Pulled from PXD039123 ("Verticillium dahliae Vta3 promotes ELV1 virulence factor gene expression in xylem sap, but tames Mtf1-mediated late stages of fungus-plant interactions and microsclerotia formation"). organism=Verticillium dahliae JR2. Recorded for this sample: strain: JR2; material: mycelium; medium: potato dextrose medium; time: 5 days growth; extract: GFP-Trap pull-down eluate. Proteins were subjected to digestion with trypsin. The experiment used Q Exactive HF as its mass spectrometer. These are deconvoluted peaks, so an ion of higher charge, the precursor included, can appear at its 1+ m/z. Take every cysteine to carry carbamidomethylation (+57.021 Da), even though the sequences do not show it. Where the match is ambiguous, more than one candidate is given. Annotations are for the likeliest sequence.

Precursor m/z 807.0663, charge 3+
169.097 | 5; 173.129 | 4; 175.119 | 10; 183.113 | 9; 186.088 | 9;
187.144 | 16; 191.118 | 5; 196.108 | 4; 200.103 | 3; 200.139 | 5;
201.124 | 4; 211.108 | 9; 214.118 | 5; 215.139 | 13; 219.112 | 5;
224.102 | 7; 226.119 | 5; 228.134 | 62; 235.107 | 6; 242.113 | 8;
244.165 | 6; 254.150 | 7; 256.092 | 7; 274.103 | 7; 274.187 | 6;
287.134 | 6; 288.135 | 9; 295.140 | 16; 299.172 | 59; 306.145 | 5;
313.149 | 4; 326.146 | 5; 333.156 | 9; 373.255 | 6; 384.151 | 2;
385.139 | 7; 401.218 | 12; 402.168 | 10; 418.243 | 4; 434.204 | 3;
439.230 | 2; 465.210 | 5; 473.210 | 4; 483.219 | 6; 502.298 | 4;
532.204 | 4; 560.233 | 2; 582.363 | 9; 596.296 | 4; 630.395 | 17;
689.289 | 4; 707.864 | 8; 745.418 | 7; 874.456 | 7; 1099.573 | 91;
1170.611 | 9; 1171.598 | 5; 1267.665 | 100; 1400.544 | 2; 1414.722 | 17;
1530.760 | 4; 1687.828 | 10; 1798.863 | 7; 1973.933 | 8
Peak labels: 175.119 = y1 +R, 274.187 = y2 +V, 373.255 = y3 +V, 502.298 = y4 +E, 630.395 = y5 +K, 745.418 = y6 +D, 874.456 = y7 +E, 1099.573 = y9 +PQ, 1170.611 = y10 +A, 1267.665 = y11 +P, 1414.722 = y12 +F, 707.864 = y12^2, 1687.828 = y15 +GTD, 1973.933 = y18 +SAQ, 228.134 = b2 +IN, 299.172 = b3 +A, 1798.863 = y16-17, 211.108 = b2-17, 200.139 = a2, 169.097 = internal PA, 186.088 = internal NA, 191.118 = internal AF-28, 200.103 = internal AQ, 219.112 = internal AF, 226.119 = internal PQ, 235.107 = internal FS, 256.092 = internal GTD-18, 274.103 = internal GTD, 287.134 = internal SAQ, 288.135 = internal AFS-18, 306.145 = internal AFS, 333.156 = internal NAF, 434.204 = internal FSAQ
Ranking:
1. INAFSAQGTDFPAPQEDKEVVR (confidence 99%)
Formula: C106H163N29O36; Calculated monoisotopic mass: 2418.1816 Da; Share of listed intensity explained: 73%; Order not fixed by the main ion series: I1-N2, S5-Q7, G8-D10, P14-Q15